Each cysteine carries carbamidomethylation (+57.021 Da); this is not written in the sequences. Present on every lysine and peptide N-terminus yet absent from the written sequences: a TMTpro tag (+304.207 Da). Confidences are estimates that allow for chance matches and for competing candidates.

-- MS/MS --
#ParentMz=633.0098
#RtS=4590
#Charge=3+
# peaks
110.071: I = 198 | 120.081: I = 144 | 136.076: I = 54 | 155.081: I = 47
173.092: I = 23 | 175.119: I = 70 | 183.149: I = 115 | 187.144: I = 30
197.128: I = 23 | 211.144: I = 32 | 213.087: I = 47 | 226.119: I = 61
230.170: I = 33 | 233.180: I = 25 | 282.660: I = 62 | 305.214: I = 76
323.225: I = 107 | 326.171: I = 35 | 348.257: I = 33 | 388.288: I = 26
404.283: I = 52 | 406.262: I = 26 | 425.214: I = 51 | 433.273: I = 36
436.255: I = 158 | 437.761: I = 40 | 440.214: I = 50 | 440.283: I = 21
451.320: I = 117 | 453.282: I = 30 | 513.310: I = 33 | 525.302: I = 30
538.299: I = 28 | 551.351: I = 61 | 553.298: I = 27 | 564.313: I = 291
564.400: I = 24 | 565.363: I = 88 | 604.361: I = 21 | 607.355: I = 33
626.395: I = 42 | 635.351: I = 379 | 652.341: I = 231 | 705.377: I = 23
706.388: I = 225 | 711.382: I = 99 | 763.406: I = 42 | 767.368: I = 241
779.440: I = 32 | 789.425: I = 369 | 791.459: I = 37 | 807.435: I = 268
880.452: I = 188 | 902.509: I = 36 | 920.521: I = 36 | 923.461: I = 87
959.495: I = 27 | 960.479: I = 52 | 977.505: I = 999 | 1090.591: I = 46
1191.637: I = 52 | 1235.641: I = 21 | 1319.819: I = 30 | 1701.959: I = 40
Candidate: MQAATLPLDNISYR
Confidence: 99%
Mass error: -1.3 ppm
Explained intensity: 70%
Bonds covered: 12 of 13
From protein: Inward rectifier potassium channel 4 (Kcnj4, P52190)
Neutral mass: 1896.008 Da
Peaks accounted for: 175.119 is y1, 425.214 is y3, 538.299 is y4, 652.341 is y5, 767.368 is y6, 880.452 is y7, 977.505 is y8, 1090.591 is y9, 1191.637 is y10, 436.255 is b1, 564.313 is b2, 635.351 is b3, 706.388 is b4, 807.435 is b5, 920.521 is b6, 959.495 is y8-H2O, 960.479 is y8-NH3, 789.425 is b5-H2O, 902.509 is b6-H2O, 607.355 is a3, 779.440 is a5, 155.081 is AT-H2O internal, 173.092 is AT internal, 183.149 is LP-CO internal, 211.144 is LP internal, 326.171 is PLD internal, 440.214 is PLDN internal, 553.298 is PLDNI internal, 136.076 is imm Y, 305.214 is whole tag

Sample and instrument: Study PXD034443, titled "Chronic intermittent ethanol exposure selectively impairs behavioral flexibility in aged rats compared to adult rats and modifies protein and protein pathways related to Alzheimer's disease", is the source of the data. The sample was obtained from Rattus norvegicus. Experimental condition: material: hippocampus; time: aged (70 weeks old at start); tmt mix: ethanol gavage and water gavage rats; fraction: 6. Digestion protease: trypsin. Note that the instrument was Q Exactive HF.